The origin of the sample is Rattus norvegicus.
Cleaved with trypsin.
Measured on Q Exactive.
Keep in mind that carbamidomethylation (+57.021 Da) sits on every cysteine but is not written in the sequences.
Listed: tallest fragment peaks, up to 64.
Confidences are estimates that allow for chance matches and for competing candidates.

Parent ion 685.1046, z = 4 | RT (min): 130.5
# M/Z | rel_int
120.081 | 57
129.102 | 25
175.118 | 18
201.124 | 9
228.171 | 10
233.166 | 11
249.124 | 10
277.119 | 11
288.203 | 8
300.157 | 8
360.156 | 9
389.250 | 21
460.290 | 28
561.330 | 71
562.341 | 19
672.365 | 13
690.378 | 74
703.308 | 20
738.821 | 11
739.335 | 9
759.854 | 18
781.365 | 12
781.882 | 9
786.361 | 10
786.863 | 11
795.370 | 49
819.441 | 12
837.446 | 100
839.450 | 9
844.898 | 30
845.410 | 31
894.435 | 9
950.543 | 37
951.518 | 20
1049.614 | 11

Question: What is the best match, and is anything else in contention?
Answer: VKEDEDDKTVMDLAVVLFETATLR
P(correct): 99%

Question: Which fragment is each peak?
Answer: 175.118 -> y(1), 288.203 -> y(2), 389.250 -> y(3), 460.290 -> y(4), 561.330 -> y(5), 690.378 -> y(6), 837.446 -> y(7), 950.543 -> y(8), 1049.614 -> y(9), 839.450 -> y(15)++, 228.171 -> b(2), 703.308 -> b(12)++, 759.854 -> b(13)++, 795.370 -> b(14)++, 844.898 -> b(15)++, 894.435 -> b(16)++, 672.365 -> y(6)-H2O, 819.441 -> y(7)-H2O, 786.361 -> b(14)-H2O++, 786.863 -> b(14)-NH3++, 201.124 -> internal-TV, 249.124 -> internal-FE-CO, 277.119 -> internal-FE, 300.157 -> internal-DLA, 360.156 -> internal-MDL, 120.081 -> imm(F)

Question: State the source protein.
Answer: Endoplasmin (Hsp90b1, Q66HD0), residues 701 to 724.

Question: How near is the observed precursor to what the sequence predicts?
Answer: The computed m/z is 685.1046; the error is therefore 0.0 ppm.